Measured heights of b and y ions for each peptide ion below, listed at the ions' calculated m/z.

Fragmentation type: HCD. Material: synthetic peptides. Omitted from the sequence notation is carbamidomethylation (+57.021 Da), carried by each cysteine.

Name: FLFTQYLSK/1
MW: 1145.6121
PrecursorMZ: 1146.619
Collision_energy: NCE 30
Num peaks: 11
234.145 509 y2
261.160 989 b2
347.229 340 y3
408.228 589 b3
509.276 370 b4
510.292 999 y4
637.334 480 b5
638.351 340 y5
739.398 649 y6
800.398 689 b6
886.467 519 y7

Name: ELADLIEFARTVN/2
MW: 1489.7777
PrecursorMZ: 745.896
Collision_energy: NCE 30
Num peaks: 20
133.061 110 y1
232.129 20 y2
243.134 310 b2
314.171 70 b3
333.177 10 y3
429.198 290 b4
489.278 160 y4
542.282 240 b5
560.315 220 y5
655.366 50 b6
707.383 400 y6
836.426 999 y7
931.477 30 b8
949.510 679 y8
1062.594 180 y9
1158.615 50 b10
1177.621 210 y10
1248.658 210 y11
1259.663 40 b11
1358.731 30 b12

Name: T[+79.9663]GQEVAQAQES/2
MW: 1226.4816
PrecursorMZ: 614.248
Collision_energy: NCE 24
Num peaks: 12
106.050 240 y1
235.092 669 y2
363.151 300 y3
367.101 330 b3
434.188 579 y4
496.144 410 b4
562.247 589 y5
595.212 579 b5
633.284 999 y6
732.352 250 y7
794.308 360 b7
865.345 200 b8

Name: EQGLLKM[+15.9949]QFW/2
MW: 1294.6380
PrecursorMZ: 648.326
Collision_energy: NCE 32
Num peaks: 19
205.097 999 y1
258.108 300 b2
315.130 220 b3
352.166 519 y2
408.718 80 b7²⁺
428.214 100 b4
480.224 30 y3
491.265 20 y7²⁺
541.298 70 b5
546.281 30 b9²⁺
627.260 90 y4
669.393 50 b6
755.354 330 y5
816.428 100 b7
868.439 270 y6
944.487 160 b8
981.523 60 y7
1038.544 240 y8
1091.555 90 b9

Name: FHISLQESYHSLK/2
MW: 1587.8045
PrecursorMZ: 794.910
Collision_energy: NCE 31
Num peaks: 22
147.113 50 y1
260.197 40 y2
285.135 999 b2
347.229 70 y3
398.219 380 b3
484.288 110 y4
485.251 50 b4
598.335 30 b5
621.799 20 b10²⁺
647.351 40 y5
665.315 30 b11²⁺
721.375 180 y12²⁺
721.857 40 b12²⁺
726.393 30 b6
734.383 60 y6
855.436 20 b7
863.426 60 y7
991.484 110 y8
1104.568 70 y9
1105.531 40 b9
1191.600 480 y10
1304.684 390 y11

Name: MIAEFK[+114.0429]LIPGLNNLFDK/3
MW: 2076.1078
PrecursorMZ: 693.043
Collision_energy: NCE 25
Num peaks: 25
147.113 20 y1
245.132 150 b2
262.140 20 y2
316.169 30 b3
409.208 10 y3
445.212 40 b4
474.255 40 b7²⁺
509.272 739 y9²⁺
530.797 60 b8²⁺
565.814 50 y10²⁺
592.280 40 b5
743.425 20 y12²⁺
750.378 50 y6
816.959 40 y13²⁺
834.418 40 b6
863.462 30 y7
881.480 30 y14²⁺
916.999 240 y15²⁺
920.484 70 y8
947.502 250 b7
973.541 30 y16²⁺
1017.536 999 y9
1060.586 210 b8
1130.620 40 y10
1243.704 20 y11

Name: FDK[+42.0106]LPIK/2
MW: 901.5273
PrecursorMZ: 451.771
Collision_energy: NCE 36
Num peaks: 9
147.113 350 y1
260.197 120 y2
263.103 70 b2
357.250 999 y3
433.208 370 b3
470.334 190 y4
546.292 50 b4
640.439 170 y5
755.466 320 y6